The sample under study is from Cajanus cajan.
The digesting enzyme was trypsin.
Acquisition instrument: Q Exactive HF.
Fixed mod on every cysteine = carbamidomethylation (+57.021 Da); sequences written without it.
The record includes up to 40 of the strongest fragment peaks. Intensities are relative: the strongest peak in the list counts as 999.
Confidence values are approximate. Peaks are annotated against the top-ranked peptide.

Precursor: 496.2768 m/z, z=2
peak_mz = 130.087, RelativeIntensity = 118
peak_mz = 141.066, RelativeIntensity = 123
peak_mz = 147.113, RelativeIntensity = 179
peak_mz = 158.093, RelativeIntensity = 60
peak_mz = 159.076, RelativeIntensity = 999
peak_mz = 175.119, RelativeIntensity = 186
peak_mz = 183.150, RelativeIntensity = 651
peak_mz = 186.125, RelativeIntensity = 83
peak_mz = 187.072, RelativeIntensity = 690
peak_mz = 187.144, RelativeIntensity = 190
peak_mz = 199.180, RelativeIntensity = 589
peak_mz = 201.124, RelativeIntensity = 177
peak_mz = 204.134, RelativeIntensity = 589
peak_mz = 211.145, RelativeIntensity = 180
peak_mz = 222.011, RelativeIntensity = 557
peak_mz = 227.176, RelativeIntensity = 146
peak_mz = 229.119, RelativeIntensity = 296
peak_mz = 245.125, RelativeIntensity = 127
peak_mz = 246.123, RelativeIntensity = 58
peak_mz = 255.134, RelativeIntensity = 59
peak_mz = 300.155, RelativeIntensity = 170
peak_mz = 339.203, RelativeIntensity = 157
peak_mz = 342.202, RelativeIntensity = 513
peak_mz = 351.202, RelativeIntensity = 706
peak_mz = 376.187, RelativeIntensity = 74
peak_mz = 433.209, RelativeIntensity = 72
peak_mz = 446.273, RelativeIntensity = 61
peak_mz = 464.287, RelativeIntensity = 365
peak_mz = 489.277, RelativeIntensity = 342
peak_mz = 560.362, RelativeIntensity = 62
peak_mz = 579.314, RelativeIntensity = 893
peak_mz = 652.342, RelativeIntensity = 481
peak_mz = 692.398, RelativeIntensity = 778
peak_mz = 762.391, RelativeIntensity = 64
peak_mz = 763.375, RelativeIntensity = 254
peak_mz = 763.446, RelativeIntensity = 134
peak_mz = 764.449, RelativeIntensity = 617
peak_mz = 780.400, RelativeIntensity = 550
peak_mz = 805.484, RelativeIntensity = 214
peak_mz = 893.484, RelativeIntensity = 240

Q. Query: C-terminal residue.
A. Lysine (K)

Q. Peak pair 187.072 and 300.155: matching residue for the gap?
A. Difference 113.083, in line with leucine or isoleucine (L/I) (residue mass 113.084).

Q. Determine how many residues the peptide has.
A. The peptide has 9 residues.

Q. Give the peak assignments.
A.
  147.113 y1
  204.134 y2
  351.202 y3
  464.287 y4
  579.314 y5
  692.398 y6
  805.484 y7
  187.072 b2
  300.155 b3
  130.087 y1-NH3
  186.125 y2-H2O
  446.273 y4-H2O
  159.076 a2
  199.180 int LI-CO
  201.124 int ID-CO
  227.176 int LI
  229.119 int ID
  342.202 int LID
  376.187 int DLF
  433.209 int DLFG

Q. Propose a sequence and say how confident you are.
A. DALIDLFGK, probability 99%

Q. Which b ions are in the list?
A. b2 and b3.

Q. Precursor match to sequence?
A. Calculation gives m/z 496.2766, hence an error of +0.5 ppm.

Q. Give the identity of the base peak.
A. m/z 159.076: a2, the first 2 residues (DA), charge 1+, minus CO.